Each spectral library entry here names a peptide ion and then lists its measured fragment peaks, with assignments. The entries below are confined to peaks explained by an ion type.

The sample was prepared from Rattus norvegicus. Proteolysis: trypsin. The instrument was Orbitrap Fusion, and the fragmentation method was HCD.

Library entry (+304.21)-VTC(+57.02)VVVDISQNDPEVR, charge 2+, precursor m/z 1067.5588
(158.092 2) <y1-NH3>
(175.119 14) <y1>
(199.107 2) <internal PE-CO>
(227.102 6) <internal PE>
(257.160 4) <y2-NH3>
(262.085 1) <internal TC(+57.02)>
(274.187 31) <y2>
(305.214 11) <whole tag>
(326.171 4) <internal PEV>
(361.154 2) <internal TC(+57.02)V>
(376.288 15) <a1>
(404.282 25) <b1>
(445.167 1) <internal SQND>
(460.222 2) <internal TC(+57.02)VV>
(482.271 1) <y4-H2O>
(483.256 8) <y4-NH3>
(500.282 100) <y4>
(505.330 7) <b2>
(598.282 2) <y5-NH3>
(637.366 3) <a3>
(647.349 1) <b3-H2O>
(665.360 10) <b3>
(712.325 1) <y6-NH3>
(729.350 1) <y6>
(736.434 4) <a4>
(764.429 10) <b4>
(863.497 9) <b5>
(944.441 2) <y8>
(945.445 2) <y8 iso1>
(962.565 4) <b6>
(1057.525 9) <y9>
(1059.054 1) <parent-NH3^2>
(1077.592 7) <b7>
(1172.553 2) <y10>
(1173.555 3) <y10 iso1>
(1271.620 2) <y11>
(1272.624 3) <y11 iso1>
(1370.689 2) <y12>
Posterior probability: 99%

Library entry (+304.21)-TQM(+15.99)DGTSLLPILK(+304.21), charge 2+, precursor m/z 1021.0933
(305.214 35) <whole tag>
(406.262 32) <b1>
(451.320 100) <y1>
(534.320 17) <b2>
(564.404 33) <y2>
(617.356 7) <b3-CH4SO>
(732.383 24) <b4-CH4SO>
(745.430 29) <y11-H2O^2>
(774.540 99) <y4>
(796.383 15) <b4>
(887.623 8) <y5>
(890.451 11) <b6-CH4SO>
(977.485 11) <b7-CH4SO>
(1090.568 14) <b8-CH4SO>
(1154.573 9) <b8>
(1203.653 18) <b9-CH4SO>
(1204.659 20) <b9-CH4SO iso1>
(1267.651 8) <b9>
Posterior probability: 99%

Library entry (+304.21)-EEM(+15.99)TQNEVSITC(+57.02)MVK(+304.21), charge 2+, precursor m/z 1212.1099
(305.214 21) <whole tag>
(406.261 21) <a1>
(434.257 28) <b1>
(451.320 100) <y1>
(550.388 15) <y2>
(563.299 21) <b2>
(646.335 16) <b3-CH4SO>
(681.429 18) <y3>
(710.334 8) <b3>
(841.457 14) <y4>
(875.438 9) <b5-CH4SO>
(942.506 22) <y5>
(989.484 7) <b6-CH4SO>
(1055.589 8) <y6>
(1118.526 16) <b7-CH4SO>
(1142.623 15) <y7>
(1180.111 12) <parent-CH4SO^2>
(1217.603 7) <b8-CH4SO>
(1281.597 9) <b8>
(1484.774 8) <y10>
Posterior probability: 99%